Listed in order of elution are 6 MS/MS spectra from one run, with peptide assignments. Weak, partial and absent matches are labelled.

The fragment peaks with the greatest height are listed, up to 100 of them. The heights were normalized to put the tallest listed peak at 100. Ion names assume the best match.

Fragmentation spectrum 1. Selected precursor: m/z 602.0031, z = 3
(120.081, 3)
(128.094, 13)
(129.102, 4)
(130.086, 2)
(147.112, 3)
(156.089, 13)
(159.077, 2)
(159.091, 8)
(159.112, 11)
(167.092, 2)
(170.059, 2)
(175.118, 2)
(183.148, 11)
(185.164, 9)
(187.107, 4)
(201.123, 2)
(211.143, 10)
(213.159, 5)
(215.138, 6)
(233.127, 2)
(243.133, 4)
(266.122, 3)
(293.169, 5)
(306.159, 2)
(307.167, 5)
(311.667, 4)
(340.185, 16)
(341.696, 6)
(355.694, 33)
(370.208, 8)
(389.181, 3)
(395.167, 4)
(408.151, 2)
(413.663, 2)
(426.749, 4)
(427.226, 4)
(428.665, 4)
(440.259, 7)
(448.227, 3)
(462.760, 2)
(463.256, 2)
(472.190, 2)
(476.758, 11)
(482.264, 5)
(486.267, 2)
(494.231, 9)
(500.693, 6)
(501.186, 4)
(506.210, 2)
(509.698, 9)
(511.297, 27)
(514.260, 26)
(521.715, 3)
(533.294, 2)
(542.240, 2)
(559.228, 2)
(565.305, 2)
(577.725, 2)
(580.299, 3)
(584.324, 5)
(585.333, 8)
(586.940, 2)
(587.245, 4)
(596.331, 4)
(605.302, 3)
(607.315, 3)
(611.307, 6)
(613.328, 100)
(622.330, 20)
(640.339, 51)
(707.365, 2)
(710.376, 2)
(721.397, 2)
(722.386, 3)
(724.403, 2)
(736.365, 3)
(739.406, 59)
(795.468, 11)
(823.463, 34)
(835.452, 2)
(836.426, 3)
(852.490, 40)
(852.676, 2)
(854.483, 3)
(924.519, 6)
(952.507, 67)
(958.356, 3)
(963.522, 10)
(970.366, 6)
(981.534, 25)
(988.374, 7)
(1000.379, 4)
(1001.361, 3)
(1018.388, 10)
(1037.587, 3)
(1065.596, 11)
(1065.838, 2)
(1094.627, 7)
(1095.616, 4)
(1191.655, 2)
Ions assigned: 147.112 is y1 +K, 440.259 is y3 +H[Carbamidomethyl]V, 511.297 is y4 +A, 640.339 is y5 +E, 739.406 is y6 +V, 370.208 is y6^2+, 852.490 is y7 +L, 426.749 is y7^2+, 981.534 is y8 +E, 514.260 is b4, 613.328 is b5 +V, 307.167 is b5^2+, 710.376 is b6 +P, 355.694 is b6^2+, 823.463 is b7 +L, 952.507 is b8 +E, 476.758 is b8^2+, 1065.596 is b9 +L, 533.294 is b9^2+, 129.102 is y1-H2O, 130.086 is y1-NH3, 622.330 is y5-H2O, 311.667 is y5-H2O^2+, 721.397 is y6-H2O, 722.386 is y6-NH3, 963.522 is y8-H2O, 482.264 is y8-H2O^2+, 120.081 is b2-NH3^2+, 486.267 is a4, 585.333 is a5, 795.468 is a7, 183.148 is internal-PL-CO, 185.164 is internal-LV-CO, 211.143 is internal-PL, 213.159 is internal-LV, 215.138 is internal-LE-CO, 243.133 is internal-LE, 266.122 is internal-AH[Carbamidomethyl], 340.185 is internal-PLE, 395.167 is internal-EAH[Carbamidomethyl], 494.231 is internal-VEAH[Carbamidomethyl]
Shortlist:
* VREEVPLELVEAH[Carbamidomethyl]VK 75%
* something else 25%

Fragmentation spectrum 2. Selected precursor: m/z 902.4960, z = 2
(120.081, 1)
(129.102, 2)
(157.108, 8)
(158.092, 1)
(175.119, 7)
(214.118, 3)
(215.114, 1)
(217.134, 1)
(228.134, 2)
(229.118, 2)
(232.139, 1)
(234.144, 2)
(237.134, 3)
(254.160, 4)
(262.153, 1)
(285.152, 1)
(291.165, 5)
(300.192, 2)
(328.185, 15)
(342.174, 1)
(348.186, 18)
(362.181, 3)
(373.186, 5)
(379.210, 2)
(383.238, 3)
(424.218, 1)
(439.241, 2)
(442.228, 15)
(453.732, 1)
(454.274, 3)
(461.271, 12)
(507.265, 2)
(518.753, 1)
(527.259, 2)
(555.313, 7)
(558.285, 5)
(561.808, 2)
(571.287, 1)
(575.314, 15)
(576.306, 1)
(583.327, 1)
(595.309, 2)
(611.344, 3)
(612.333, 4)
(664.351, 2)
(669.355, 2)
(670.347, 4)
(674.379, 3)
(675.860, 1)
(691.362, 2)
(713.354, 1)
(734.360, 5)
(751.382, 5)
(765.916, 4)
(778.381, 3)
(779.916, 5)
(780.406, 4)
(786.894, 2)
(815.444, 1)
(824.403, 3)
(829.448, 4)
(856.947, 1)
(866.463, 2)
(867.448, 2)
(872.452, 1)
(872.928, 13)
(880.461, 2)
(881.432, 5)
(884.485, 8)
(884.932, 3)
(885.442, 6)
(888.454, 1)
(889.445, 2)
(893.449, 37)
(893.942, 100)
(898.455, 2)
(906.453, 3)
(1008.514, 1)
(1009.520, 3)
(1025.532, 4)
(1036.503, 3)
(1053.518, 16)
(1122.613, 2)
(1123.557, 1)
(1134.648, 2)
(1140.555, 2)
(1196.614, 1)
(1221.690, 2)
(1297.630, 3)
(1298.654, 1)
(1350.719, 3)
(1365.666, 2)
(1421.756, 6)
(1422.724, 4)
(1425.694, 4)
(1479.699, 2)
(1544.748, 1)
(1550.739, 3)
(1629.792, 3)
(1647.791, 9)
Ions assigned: 383.238 is y3 +HVK, 454.274 is y4 +A, 583.327 is y5 +E, 1134.648 is y10, 571.287 is b4, 670.347 is b5 +V, 1009.520 is b8 +PLE, 1122.613 is b9 +L, 561.808 is b9^2+, 1221.690 is b10 +V, 611.344 is b10^2+, 1350.719 is b11 +E, 675.860 is b11^2+, 1421.756 is b12 +A, 779.916 is b13^2+ +H, 829.448 is b14^2+ +V, 129.102 is y1-H2O, 765.916 is y13-H2O^2+
Shortlist:
* VREE[Carbamidomethyl]VPLELVEAHVK 20%
* VRE[Carbamidomethyl]EVPLELVEAHVK 15%
* something else 65%

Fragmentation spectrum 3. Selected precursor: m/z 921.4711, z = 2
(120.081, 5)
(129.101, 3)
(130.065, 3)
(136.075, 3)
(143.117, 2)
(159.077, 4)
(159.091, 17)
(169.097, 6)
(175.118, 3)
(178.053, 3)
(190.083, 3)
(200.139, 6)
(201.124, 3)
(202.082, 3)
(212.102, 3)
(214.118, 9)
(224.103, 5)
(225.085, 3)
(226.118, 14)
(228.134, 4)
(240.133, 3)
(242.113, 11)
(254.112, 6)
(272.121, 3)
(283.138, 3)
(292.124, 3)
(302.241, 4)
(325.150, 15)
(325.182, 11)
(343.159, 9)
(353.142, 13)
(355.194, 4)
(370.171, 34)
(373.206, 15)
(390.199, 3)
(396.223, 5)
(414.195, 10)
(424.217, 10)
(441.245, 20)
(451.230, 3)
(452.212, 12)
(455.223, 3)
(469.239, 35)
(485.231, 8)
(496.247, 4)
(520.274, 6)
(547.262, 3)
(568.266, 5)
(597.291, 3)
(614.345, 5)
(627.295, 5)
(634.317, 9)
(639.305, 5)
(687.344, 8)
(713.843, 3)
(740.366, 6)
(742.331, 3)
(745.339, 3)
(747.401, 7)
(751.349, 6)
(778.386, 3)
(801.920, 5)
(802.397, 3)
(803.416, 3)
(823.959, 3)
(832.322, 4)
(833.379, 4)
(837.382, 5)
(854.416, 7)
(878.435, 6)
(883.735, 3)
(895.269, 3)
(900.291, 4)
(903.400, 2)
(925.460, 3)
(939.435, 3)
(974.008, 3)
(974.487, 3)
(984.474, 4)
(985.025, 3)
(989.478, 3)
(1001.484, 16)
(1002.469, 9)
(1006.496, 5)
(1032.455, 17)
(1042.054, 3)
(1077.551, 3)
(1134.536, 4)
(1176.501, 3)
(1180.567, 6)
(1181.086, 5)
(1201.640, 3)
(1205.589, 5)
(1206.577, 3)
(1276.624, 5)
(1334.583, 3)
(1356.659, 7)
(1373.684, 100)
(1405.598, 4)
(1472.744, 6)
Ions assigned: 373.206 is y3 +PEK, 520.274 is y4 +F, 634.317 is y5 +N, 747.401 is y6 +L, 878.435 is y7 +M, 1006.496 is y8 +Q, 1205.589 is y10 +AQ, 1276.624 is y11 +A, 1373.684 is y12 +P, 687.344 is y12^2+, 1472.744 is y13 +V, 242.113 is b2 +[Carbamidomethyl]-SP, 370.171 is b3 +Q, 469.239 is b4 +V, 129.101 is y1-H2O, 355.194 is y3-H2O, 989.478 is y8-NH3, 1356.659 is y12-NH3, 224.103 is b2-H2O, 353.142 is b3-NH3, 451.230 is b4-H2O, 452.212 is b4-NH3, 214.118 is a2, 441.245 is a4, 169.097 is internal-PA, 200.139 is internal-QV-CO, 226.118 is internal-PQ, 228.134 is internal-QV, 240.133 is internal-PAA, 396.223 is internal-QVPA, 496.247 is internal-PAAQQ, 120.081 is immonium F
Shortlist:
* [Carbamidomethyl]-SPQVPAAQQMLNFPEK 40%
* something else 60%

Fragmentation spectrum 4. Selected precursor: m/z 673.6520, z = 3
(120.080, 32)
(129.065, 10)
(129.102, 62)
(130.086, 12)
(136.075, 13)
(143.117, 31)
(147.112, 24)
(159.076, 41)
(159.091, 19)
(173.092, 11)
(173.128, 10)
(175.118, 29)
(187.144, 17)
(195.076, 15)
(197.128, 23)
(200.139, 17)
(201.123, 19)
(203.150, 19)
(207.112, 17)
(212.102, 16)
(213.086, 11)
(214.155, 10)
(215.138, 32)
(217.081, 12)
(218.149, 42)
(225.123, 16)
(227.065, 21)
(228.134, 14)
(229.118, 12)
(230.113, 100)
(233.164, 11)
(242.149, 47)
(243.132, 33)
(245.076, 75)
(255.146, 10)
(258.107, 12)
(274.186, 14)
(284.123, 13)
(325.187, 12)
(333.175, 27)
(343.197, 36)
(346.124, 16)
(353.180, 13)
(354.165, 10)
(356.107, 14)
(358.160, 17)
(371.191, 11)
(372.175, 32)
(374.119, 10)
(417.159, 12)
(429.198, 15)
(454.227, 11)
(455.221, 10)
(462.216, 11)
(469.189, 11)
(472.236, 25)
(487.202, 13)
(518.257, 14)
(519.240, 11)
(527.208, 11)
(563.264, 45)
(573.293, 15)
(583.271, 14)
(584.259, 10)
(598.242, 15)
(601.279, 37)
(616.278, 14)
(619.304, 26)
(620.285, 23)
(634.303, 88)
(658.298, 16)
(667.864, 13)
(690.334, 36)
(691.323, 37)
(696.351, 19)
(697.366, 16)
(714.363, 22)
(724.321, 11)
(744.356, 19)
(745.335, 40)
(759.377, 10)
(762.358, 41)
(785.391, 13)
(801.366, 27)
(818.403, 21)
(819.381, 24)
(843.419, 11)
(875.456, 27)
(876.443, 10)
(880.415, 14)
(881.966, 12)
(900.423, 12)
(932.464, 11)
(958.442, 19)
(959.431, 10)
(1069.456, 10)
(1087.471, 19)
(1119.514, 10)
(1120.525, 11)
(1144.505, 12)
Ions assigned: 147.112 is y1 +K, 218.149 is y2 +A, 333.175 is y3 +D, 462.216 is y4 +E, 563.264 is y5 +T, 634.303 is y6 +A, 762.358 is y7 +Q, 875.456 is y8 +L, 1119.514 is y10 +DE, 230.113 is b2 +TQ, 343.197 is b3 +L, 472.236 is b4 +E, 601.279 is b5 +E, 714.363 is b6 +L, 900.423 is b7 +E[Carbamidomethyl], 1144.505 is b9 +DE, 129.102 is y1-H2O, 130.086 is y1-NH3, 200.139 is y2-H2O, 201.123 is y2-NH3, 744.356 is y7-H2O, 745.335 is y7-NH3, 212.102 is b2-H2O, 213.086 is b2-NH3, 325.187 is b3-H2O, 454.227 is b4-H2O, 583.271 is b5-H2O, 584.259 is b5-NH3, 696.351 is b6-H2O, 346.124 is internal-TED, 353.180 is internal-QLE-H2O, 354.165 is internal-LEE-H2O, 358.160 is internal-DEL, 371.191 is internal-QLE, 372.175 is internal-LEE, 417.159 is internal-ATED, 429.198 is internal-ELE[Carbamidomethyl], 1120.525 is y10 iso1
Shortlist:
* TQLEELE[Carbamidomethyl]DELQATEDAK 55%
* TQLEELEDE[Carbamidomethyl]LQATEDAK 5%
* something else 40%

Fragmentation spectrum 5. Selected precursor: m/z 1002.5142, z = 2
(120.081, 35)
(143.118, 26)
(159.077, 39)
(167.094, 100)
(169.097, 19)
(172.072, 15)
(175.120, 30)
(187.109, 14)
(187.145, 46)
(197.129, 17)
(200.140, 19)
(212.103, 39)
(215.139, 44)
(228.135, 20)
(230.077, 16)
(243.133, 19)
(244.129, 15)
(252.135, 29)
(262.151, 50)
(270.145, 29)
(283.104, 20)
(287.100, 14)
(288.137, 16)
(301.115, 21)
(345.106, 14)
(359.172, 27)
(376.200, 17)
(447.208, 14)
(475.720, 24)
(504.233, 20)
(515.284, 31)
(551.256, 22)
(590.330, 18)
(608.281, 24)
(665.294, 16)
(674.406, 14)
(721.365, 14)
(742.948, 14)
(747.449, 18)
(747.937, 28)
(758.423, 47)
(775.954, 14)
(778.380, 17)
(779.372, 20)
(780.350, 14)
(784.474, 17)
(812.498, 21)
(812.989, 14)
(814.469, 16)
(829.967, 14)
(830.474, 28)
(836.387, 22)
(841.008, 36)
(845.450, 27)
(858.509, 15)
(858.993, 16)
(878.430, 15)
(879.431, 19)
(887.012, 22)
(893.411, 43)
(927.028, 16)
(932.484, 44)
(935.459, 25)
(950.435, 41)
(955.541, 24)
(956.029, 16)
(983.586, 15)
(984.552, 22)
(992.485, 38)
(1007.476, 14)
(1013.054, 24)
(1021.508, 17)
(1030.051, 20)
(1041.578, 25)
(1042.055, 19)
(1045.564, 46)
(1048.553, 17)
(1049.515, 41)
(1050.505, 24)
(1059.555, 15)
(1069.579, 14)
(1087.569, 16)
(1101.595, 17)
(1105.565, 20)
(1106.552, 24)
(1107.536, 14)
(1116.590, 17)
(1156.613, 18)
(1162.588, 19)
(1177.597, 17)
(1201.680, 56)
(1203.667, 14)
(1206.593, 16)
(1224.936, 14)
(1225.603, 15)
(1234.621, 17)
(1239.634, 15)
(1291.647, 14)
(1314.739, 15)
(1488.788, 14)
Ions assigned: 175.120 is y1 +R, 262.151 is y2 +S, 376.200 is y3 +N, 590.330 is y5 +TL, 758.423 is y7 +PA, 845.450 is y8 +S, 932.484 is y9 +S, 1045.564 is y10 +L, 830.474 is y15^2+, 230.077 is b2 +DN, 345.106 is b3 +D, 359.172 is y3-NH3
Shortlist:
* DNDIM[Oxidation]LIKLSSPATLNSR 90%
Formula: C84H146N24O30S
Theoretical neutral mass: 2003.0357 Da
Residues the ladder does not order: D1-N2, I4-K8, P12-A13, T14-L15

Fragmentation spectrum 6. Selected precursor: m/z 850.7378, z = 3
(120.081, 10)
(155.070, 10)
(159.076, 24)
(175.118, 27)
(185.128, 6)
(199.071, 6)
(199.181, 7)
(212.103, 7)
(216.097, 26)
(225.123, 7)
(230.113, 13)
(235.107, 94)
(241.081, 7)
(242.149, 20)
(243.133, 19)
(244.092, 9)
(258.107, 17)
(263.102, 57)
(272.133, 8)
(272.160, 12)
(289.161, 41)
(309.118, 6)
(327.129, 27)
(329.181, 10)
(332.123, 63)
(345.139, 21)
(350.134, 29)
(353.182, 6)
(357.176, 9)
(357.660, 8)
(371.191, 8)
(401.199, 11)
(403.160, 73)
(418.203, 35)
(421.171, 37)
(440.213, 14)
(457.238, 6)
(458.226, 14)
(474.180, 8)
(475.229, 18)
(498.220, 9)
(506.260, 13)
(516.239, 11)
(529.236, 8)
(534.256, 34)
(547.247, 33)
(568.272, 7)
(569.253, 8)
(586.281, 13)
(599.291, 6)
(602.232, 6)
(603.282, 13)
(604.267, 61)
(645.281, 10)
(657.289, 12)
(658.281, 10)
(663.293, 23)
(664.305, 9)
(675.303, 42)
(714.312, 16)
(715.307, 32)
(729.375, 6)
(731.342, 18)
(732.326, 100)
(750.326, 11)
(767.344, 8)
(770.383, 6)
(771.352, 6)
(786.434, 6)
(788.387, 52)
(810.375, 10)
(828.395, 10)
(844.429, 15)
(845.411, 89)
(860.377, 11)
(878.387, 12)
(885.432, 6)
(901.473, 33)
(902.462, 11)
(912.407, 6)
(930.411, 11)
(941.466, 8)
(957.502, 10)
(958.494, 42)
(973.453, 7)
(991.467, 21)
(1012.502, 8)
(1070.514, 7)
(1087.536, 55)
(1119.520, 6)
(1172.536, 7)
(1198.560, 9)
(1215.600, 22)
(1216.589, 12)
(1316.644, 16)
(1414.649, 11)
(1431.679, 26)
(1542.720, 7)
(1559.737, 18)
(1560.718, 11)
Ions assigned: 175.118 is y1 +R, 289.161 is y2 +N, 418.203 is y3 +E, 604.267 is y4 +E[Carbamidomethyl], 732.326 is y5 +Q, 845.411 is y6 +L, 958.494 is y7 +L, 1087.536 is y8 +E, 1215.600 is y9 +Q, 1316.644 is y10 +T, 1431.679 is y11 +D, 1559.737 is y12 +Q, 263.102 is b2 +DF, 350.134 is b3 +S, 421.171 is b4 +A, 534.256 is b5 +L, 663.293 is b6 +E, 750.326 is b7 +S, 878.387 is b8 +Q, 991.467 is b9 +L, 1119.520 is b10 +Q, 272.133 is y2-NH3, 714.312 is y5-H2O, 715.307 is y5-NH3, 357.660 is y5-H2O^2+, 941.466 is y7-NH3, 1070.514 is y8-NH3, 1198.560 is y9-NH3, 599.291 is y9-H2O^2+, 1414.649 is y11-NH3, 771.352 is y12-H2O^2+, 332.123 is b3-H2O, 403.160 is b4-H2O, 516.239 is b5-H2O, 645.281 is b6-H2O, 860.377 is b8-H2O, 973.453 is b9-H2O, 235.107 is a2, 506.260 is a5, 159.076 is internal-SA, 185.128 is internal-AL, 212.103 is internal-TQ-H2O, 216.097 is internal-SQ, 225.123 is internal-LE-H2O, 230.113 is internal-TQ, 242.149 is internal-QL, 243.133 is internal-LE, 244.092 is internal-QD, 258.107 is internal-QE, 272.160 is internal-SAL, 327.129 is internal-ESQ-H2O, 329.181 is internal-SQL, 345.139 is internal-ESQ, 353.182 is internal-QEL-H2O, 357.176 is internal-LQD, 371.191 is internal-QEL, 457.238 is internal-SQLQ, 458.226 is internal-LESQ, 474.180 is internal-DTQE, 120.081 is immonium F
Shortlist:
* DFSALESQLQDTQELLQE[Carbamidomethyl]ENR 30%
* DFSALESQLQDTQE[Carbamidomethyl]LLQEENR 20%
* DFSALESQLQDTQELLQEE[Carbamidomethyl]NR 15%
* something else 35%

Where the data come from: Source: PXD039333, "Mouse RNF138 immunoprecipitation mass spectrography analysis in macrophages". The sample was sourced from Mus musculus. The study asks how the E3 ubiquitin ligase RNF138 negatively regulates the inflammatory innate response in macrophages, looking for its interaction partners such as SMARCC1. RNF138 co-immunoprecipitates from mouse RAW264.7 macrophage cells were analysed in three replicates by mass spectrometry. Recorded for this sample: strain: RAW264.7; material: macrophage cells; extract: co-immunoprecipitate, in-gel tryptic digest. Proteins were subjected to digestion with trypsin. Instrument and fragmentation method: Q Exactive HF, HCD.